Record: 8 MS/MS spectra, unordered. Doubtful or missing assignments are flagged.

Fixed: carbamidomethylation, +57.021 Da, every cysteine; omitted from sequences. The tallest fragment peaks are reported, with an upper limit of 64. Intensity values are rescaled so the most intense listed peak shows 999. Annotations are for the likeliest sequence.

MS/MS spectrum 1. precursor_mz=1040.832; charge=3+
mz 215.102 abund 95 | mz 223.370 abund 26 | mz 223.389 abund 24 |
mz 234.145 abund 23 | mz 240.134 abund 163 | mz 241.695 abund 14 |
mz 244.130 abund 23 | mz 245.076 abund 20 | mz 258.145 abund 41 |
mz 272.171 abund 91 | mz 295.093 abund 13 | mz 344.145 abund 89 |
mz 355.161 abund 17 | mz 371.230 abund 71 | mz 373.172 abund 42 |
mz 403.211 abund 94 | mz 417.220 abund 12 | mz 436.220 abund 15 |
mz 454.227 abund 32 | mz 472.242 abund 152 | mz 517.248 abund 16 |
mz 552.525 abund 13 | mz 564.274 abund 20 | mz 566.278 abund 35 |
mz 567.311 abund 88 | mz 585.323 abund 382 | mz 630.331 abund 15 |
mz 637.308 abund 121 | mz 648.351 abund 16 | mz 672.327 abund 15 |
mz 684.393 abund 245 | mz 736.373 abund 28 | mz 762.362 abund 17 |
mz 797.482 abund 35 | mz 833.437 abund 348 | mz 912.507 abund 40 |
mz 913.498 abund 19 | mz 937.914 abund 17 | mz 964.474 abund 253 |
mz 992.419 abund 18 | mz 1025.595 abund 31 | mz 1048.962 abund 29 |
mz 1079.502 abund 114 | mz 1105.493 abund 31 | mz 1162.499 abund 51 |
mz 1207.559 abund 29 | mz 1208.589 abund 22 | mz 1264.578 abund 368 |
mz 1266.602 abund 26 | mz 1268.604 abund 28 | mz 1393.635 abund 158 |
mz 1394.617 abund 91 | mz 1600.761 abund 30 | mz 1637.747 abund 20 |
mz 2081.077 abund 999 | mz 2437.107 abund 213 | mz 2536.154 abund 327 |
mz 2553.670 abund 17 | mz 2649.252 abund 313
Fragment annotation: 272.17 is y2 +PR; 403.21 is y3 +M; 566.28 is y4 +Y; 637.31 is y5 +A; 736.37 is y6 +V; 833.44 is y7 +P; 417.22 is y7²⁺; 964.47 is y8 +M; 1079.50 is y9 +D; 1207.56 is y11 +GA; 1264.58 is y12 +G; 1393.64 is y13 +E; 1162.50 is y21²⁺; 2437.11 is y22 +L; 2536.15 is y23 +V; 1268.60 is y23²⁺; 2649.25 is y24 +I; 215.10 is b2 +VD; 344.15 is b3 +E; 472.24 is b4 +K; 585.32 is b5 +I; 684.39 is b6 +V; 797.48 is b7 +L; 912.51 is b8 +D; 1025.60 is b9 +I; 454.23 is b4-H2O; 567.31 is b5-H2O; 240.13 is int. EK-H2O; 244.13 is int. DK; 245.08 is int. DE; 258.15 is int. EK; 355.16 is int. DEK-H2O; 371.23 is int. EKI; 373.17 is int. DEK
Top candidate: VDEKIVLDINDTEDKEGGADMPVAYMPR [high, 99%]
Residues the ladder does not order: V1-D2, N10-K15, G18-A19, P27-R28

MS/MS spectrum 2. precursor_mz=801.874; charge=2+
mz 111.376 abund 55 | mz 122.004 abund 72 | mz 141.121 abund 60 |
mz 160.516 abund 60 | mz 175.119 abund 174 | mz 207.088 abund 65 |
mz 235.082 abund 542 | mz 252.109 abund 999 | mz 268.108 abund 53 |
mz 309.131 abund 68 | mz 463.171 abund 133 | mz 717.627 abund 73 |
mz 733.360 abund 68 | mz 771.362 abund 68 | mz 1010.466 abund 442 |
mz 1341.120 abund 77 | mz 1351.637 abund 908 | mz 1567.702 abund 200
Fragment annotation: 175.12 is y1 +R; 733.36 is y6; 1010.47 is y8 +YN; 1351.64 is y12; 252.11 is b2 +NH; 309.13 is b3 +G; 235.08 is b2-NH3; 463.17 is b5-NH3
Top candidate: NHGGNIYNESGVWR [fairly high, 90%]
Residues the ladder does not order: N1-H2, G4-I6, Y7-N8, E9-W13

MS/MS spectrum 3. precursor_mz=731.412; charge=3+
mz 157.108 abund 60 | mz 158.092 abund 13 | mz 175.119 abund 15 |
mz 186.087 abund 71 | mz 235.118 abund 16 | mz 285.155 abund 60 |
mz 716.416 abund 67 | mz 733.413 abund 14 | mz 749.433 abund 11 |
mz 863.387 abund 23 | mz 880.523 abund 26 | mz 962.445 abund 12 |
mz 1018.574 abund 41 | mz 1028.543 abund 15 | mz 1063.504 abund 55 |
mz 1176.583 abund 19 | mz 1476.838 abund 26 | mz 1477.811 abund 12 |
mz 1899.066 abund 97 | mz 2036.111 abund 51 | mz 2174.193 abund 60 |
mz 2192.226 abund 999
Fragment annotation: 175.12 is y1 +R; 716.42 is y6; 1899.07 is y18; 2036.11 is y19 +H; 1018.57 is y19²⁺; 733.41 is b7; 1476.84 is b14; 157.11 is y1-H2O; 158.09 is y1-NH3; 1028.54 is y9-NH3; 2192.23 is p
Top candidate: RHPSAIALSTITLDRITNGR [fairly high, 90%]
Residues the ladder does not order: P3-A7, L8-D14, R15-G19

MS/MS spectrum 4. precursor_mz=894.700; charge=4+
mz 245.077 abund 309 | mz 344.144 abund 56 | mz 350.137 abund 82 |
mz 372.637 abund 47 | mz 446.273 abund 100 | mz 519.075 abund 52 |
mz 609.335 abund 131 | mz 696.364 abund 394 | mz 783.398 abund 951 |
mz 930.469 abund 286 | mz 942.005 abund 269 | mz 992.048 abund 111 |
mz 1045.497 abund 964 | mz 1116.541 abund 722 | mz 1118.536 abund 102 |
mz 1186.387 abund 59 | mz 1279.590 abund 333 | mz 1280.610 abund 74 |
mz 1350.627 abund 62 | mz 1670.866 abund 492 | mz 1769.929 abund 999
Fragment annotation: 446.27 is y4; 609.34 is y5 +Y; 696.36 is y6 +S; 783.40 is y7 +S; 930.47 is y8 +F; 1045.50 is y9 +D; 1116.54 is y10 +A; 1279.59 is y11 +Y; 1350.63 is y12 +A; 1670.87 is b15; 1769.93 is b16 +V; 942.01 is b17²⁺ +L; 245.08 is int. DE; 344.14 is int. LDD; 350.14 is int. YAD
Top candidate: KDAVELLDRLDDSSLVLVDEAYADFSSYSLAR [fairly high, 90%]
Residues the ladder does not order: K1-L15, V18-E20, S29-R32

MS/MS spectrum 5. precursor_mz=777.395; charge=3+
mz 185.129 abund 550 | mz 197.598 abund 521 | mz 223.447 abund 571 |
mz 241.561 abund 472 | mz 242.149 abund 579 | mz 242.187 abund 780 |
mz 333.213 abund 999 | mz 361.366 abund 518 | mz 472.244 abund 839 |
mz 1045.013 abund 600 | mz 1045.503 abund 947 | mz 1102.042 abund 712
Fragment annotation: 333.21 is y3 +SVK; 1045.01 is y19²⁺; 242.19 is b2 +KL; 472.24 is b4 +DD
Top candidate: KLDDGSTVREM[Oxidation]GPIVYGYSVK [low, 60%]

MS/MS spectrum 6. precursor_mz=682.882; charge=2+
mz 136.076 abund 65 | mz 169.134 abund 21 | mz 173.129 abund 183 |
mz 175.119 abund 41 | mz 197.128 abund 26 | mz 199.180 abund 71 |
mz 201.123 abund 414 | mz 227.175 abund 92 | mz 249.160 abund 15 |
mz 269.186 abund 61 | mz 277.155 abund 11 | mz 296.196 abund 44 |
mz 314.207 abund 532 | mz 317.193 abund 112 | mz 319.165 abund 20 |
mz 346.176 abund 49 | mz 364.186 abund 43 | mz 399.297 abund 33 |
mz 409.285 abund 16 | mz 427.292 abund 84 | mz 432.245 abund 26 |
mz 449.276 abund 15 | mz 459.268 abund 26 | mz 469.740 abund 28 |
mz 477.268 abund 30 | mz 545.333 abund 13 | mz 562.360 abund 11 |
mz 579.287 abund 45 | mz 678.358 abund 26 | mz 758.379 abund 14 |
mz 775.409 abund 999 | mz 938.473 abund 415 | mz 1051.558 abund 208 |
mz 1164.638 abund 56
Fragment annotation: 175.12 is y1 +R; 317.19 is y3 +AA; 579.29 is y5 +FD; 678.36 is y6 +V; 775.41 is y7 +P; 938.47 is y8 +Y; 469.74 is y8²⁺; 1051.56 is y9 +L; 1164.64 is y10 +L; 201.12 is b2 +SL; 314.21 is b3 +L; 427.29 is b4 +L; 758.38 is y7-NH3; 296.20 is b3-H2O; 409.29 is b4-H2O; 173.13 is a2; 399.30 is a4; 169.13 is int. PV-CO; 197.13 is int. PV; 199.18 is int. LL-CO; 227.18 is int. LL; 249.16 is int. LY-CO; 277.16 is int. LY; 136.08 is Y immonium
Top candidate: SLLLYPVFDAAR [high, 99%]
Residues the ladder does not order: S1-L2, F8-D9

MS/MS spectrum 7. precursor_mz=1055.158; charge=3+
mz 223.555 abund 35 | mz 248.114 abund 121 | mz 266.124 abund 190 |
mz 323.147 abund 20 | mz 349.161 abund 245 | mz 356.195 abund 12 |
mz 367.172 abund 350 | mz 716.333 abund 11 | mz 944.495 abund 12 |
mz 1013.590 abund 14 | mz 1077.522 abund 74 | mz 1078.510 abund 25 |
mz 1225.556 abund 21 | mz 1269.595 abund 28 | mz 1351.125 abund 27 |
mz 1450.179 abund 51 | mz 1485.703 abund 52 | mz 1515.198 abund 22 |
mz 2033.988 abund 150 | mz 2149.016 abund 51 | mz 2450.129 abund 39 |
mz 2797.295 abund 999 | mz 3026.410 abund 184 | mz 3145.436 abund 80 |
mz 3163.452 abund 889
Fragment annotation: 1077.52 is y9; 2033.99 is y17; 2149.02 is y18 +D; 2450.13 is y21 +SVD; 2797.30 is y24 +PYS; 3026.41 is y27 +GAT; 266.12 is b3 +HGA; 367.17 is b4 +T; 356.20 is y3-NH3; 716.33 is y6-NH3; 248.11 is b3-H2O; 349.16 is b4-H2O; 3163.45 is p
Top candidate: HGATPYSSVDDMLAQERLDACLVCTPTR [fairly high, 90%]
Residues the ladder does not order: G2-A3, P5-S7, S8-D10, M12-D19, A20-R28

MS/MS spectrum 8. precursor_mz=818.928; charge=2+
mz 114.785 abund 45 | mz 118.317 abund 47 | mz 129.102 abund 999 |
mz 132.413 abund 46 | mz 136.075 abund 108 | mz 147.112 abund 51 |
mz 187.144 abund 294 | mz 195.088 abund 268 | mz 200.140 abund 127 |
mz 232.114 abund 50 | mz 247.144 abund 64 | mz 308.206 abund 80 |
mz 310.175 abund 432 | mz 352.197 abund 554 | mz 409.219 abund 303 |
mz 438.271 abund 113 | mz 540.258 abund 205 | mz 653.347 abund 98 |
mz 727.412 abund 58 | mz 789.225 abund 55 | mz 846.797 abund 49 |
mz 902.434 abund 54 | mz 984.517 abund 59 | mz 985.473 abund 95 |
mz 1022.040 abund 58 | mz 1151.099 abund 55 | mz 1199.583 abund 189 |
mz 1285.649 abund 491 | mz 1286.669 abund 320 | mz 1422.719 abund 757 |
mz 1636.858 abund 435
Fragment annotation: 147.11 is y1 +K; 310.18 is y2 +Y; 438.27 is y3 +K; 727.41 is y6 +AFA; 984.52 is y8 +QE; 1285.65 is y11 +GML; 1422.72 is y12 +H; 352.20 is b3 +TLH; 409.22 is b4 +G; 540.26 is b5 +M; 653.35 is b6 +L; 1199.58 is b11; 129.10 is y1-H2O; 187.14 is a2; 1636.86 is p; 195.09 is int. HG; 200.14 is int. AK; 136.08 is Y immonium
Top candidate: TLHGMLQEAFAKYK [high, 99%]
Residues the ladder does not order: T1-L2, Q7-E8, A9-A11

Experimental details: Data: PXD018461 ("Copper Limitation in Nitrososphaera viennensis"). The sample comes from Nitrososphaera viennensis EN76. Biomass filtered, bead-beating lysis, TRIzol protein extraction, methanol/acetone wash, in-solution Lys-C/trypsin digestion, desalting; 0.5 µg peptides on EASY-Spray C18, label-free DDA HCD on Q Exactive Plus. Peptides were produced with trypsin as the protease. Analysis was carried out on Q Exactive Plus. Where isotope peaks gave a fragment's charge, it was converted to its singly charged m/z.